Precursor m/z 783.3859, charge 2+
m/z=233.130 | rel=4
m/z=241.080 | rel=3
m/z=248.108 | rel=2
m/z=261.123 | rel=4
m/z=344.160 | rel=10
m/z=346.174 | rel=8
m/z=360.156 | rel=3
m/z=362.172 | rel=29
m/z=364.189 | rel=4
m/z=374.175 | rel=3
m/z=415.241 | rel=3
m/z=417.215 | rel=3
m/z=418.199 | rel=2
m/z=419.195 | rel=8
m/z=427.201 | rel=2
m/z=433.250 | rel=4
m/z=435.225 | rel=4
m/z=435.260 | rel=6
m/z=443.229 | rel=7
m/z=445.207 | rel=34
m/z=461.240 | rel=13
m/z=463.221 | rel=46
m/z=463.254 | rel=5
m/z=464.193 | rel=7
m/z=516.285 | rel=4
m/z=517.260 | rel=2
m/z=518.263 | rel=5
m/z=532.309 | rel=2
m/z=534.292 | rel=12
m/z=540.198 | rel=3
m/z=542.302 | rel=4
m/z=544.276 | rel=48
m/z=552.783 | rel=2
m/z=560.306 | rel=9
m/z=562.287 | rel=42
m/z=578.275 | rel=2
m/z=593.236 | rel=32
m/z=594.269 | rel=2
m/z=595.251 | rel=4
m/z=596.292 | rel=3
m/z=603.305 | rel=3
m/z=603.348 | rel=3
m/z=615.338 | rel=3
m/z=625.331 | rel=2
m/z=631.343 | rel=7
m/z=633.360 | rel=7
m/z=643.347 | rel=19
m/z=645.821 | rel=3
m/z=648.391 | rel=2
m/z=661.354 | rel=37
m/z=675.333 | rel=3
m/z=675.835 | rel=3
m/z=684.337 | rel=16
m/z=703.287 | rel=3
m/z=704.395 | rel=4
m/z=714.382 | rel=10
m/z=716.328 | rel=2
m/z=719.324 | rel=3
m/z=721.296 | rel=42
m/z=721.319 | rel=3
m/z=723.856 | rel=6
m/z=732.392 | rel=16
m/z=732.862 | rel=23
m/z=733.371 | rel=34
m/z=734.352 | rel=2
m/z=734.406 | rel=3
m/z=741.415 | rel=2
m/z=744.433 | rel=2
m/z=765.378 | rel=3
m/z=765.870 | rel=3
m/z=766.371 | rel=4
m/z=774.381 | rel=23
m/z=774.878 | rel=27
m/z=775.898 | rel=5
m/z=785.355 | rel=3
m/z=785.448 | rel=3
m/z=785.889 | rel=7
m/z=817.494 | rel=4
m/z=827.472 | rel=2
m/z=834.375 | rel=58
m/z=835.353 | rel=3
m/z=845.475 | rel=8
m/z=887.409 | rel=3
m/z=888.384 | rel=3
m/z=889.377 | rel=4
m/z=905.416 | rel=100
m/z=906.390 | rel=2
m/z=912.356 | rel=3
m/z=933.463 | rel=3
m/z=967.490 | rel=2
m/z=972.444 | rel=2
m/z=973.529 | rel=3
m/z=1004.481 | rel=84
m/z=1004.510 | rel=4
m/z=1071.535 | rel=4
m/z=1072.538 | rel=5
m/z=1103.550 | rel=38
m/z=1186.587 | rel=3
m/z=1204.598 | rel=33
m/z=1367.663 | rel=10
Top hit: TPYTVVALQEC(cam)ER
Assignment confidence: confident
Formula: C67H108N18O23S; Explained intensity: 81%; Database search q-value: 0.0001; Precursor neutral mass: 1564.757 Da; Order taken from the database: C11-R13
Annotated peaks:
233.130  internal PY-CO
261.123  internal PY
344.160  b3-H2O
346.174  internal YTV-H2O
362.172  b3
364.189  internal YTV
435.225  a4
445.207  b4-H2O
461.240  internal PYTV
463.221  b4
463.254  internal YTVV
464.193  y3
534.292  a5
544.276  b5-H2O
560.306  internal PYTVV
562.287  b5
593.236  y4
631.343  internal PYTVVA
633.360  a6
643.347  b6-H2O
661.354  b6
675.333  y11-H2O++
675.835  y11-H2O++ isotope
684.337  y11++
703.287  y5-H2O
704.395  a7
714.382  b7-H2O
721.296  y5
723.856  y12-H2O++
732.392  b7
732.862  y12++
774.381  prec-H2O++
774.878  prec-NH3++
827.472  b8-H2O
834.375  y6
845.475  b8
887.409  y7-H2O
888.384  y7-NH3
905.416  y7
973.529  b9
1004.481  y8
1103.550  y9
1186.587  y10-H2O
1204.598  y10
1367.663  y11

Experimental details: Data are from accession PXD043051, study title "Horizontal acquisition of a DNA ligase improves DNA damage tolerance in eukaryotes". Species: Adineta vaga. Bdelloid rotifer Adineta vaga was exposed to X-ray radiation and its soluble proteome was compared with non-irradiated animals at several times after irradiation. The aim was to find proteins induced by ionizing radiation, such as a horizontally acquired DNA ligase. Sample conditions: material: whole animal soluble protein extract. The protease here was trypsin. Instrument | timsTOF Pro.